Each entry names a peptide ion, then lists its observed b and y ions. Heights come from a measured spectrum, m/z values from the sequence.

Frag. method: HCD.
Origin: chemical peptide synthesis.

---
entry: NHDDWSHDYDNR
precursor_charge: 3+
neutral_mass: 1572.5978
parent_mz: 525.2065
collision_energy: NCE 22
Mz: [175.1190, 252.1091, 289.1619, 367.1360, 404.1888, 410.1726, 446.6703, 453.6887, 482.1630, 504.1837, 546.7283, 567.2521, 585.7154, 604.2418, 643.2289, 661.7552, 682.2791, 730.2847, 755.2744, 819.3380, 906.3701]
ab: [4, 30, 71, 3, 3, 15, 16, 4, 18, 18, 23, 12, 2, 8, 100, 65, 21, 2, 5, 3, 2]
ion: ["y1", "b2", "y2", "b3", "y3", "y6++", "b7++", "y7++", "b4", "b8++", "y8++", "y4", "b9++", "y9++", "b10++", "y10++", "y5", "y11++", "b6", "y6", "y7"]

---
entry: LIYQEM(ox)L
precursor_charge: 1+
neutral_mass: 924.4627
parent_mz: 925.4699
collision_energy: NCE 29
Mz: [227.1754, 279.1373, 390.2387, 408.1799, 518.2973, 536.2385, 647.3399, 699.3018, 794.3753]
ab: [21, 21, 13, 50, 22, 27, 63, 100, 59]
ion: ["b2", "y2", "b3", "y3", "b4", "y4", "b5", "y5", "b6"]

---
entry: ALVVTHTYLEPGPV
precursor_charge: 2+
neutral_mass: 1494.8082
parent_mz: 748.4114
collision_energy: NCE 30
Mz: [185.1284, 215.1390, 272.1605, 284.1969, 369.2133, 484.3130, 498.2558, 621.3719, 722.4196, 885.4828, 998.5670, 1127.6095, 1281.6837]
ab: [5, 100, 30, 4, 98, 2, 4, 7, 17, 14, 20, 50, 8]
ion: ["b2", "y2", "y3", "b3", "y4", "b5", "y5", "b6", "b7", "b8", "b9", "b10", "b12"]

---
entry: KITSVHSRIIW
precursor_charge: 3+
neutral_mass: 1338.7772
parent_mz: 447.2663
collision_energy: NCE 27
Mz: [205.0972, 242.1863, 318.1812, 333.7003, 377.2163, 406.2323, 430.2660, 431.2653, 455.2669, 455.7665, 499.2825, 511.8089, 529.3344, 549.8063, 568.3510, 587.3664, 606.3484, 674.3984, 811.4573, 910.5258, 997.5578, 1098.6055]
ab: [40, 3, 9, 10, 3, 50, 4, 1, 14, 14, 16, 25, 14, 100, 34, 6, 88, 62, 25, 3, 7, 1]
ion: ["y1", "b2", "y2", "b6++", "b7++", "y6++", "b4", "y3", "b8++", "y7++", "y8++", "b9++", "b5", "y9++", "b10++", "y4", "y10++", "y5", "y6", "y7", "y8", "y9"]

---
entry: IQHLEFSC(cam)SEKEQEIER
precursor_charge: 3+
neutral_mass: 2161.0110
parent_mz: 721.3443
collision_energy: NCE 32
Mz: [175.1190, 242.1499, 304.1616, 311.1714, 379.2088, 417.2456, 428.2216, 466.2458, 492.2929, 530.7671, 546.2882, 574.2831, 621.3355, 654.2985, 674.3468, 680.3217, 697.8145, 744.8430, 768.4039, 771.3486, 803.3893, 808.8723, 835.8699, 855.4359, 873.3936, 892.4120, 931.4843, 960.9415, 1015.4666, 1024.9707, 1060.5270, 1102.4987, 1147.5590, 1231.5413, 1307.5896, 1394.6216, 1541.6901, 1670.7327]
ab: [41, 35, 14, 1, 65, 21, 3, 14, 10, 3, 21, 8, 14, 15, 42, 3, 28, 3, 6, 51, 65, 1, 72, 4, 1, 87, 32, 100, 10, 1, 13, 1, 17, 4, 8, 11, 7, 8]
ion: ["y1", "b2", "y2", "b5++", "b3", "y3", "b7++", "y7++", "b4", "y8++", "y4", "y9++", "b5", "y10++", "y5", "b11++", "y11++", "b12++", "b6", "y12++", "y6", "b13++", "y13++", "b7", "b14++", "y14++", "y7", "y15++", "b8", "y16++", "y8", "b9", "y9", "b10", "y10", "y11", "y12", "y13"]

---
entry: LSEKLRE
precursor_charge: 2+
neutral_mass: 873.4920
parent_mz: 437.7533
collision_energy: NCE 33
Mz: [148.0604, 201.1234, 273.1739, 304.1616, 337.6952, 364.2267, 381.2112, 417.2456, 458.2609, 545.3406, 674.3832, 761.4152]
ab: [1, 11, 6, 9, 5, 5, 65, 28, 3, 57, 53, 100]
ion: ["y1", "b2", "y4++", "y2", "y5++", "b6++", "y6++", "y3", "b4", "y4", "y5", "y6"]

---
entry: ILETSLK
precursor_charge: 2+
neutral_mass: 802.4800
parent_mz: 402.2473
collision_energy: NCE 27
Mz: [147.1128, 227.1754, 260.1969, 345.7053, 347.2289, 356.2180, 448.2766, 544.2977, 577.3192, 690.4033]
ab: [11, 23, 11, 2, 14, 1, 22, 2, 100, 80]
ion: ["y1", "b2", "y2", "y6++", "y3", "b3", "y4", "b5", "y5", "y6"]

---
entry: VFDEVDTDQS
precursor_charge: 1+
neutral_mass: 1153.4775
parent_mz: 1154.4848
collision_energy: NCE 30
Mz: [234.1084, 247.1441, 349.1354, 362.1711, 450.1831, 491.2137, 590.2820, 664.2784, 705.3090, 921.3836]
ab: [13, 27, 12, 53, 4, 100, 19, 4, 11, 5]
ion: ["y2", "b2", "y3", "b3", "y4", "b4", "b5", "y6", "b6", "b8"]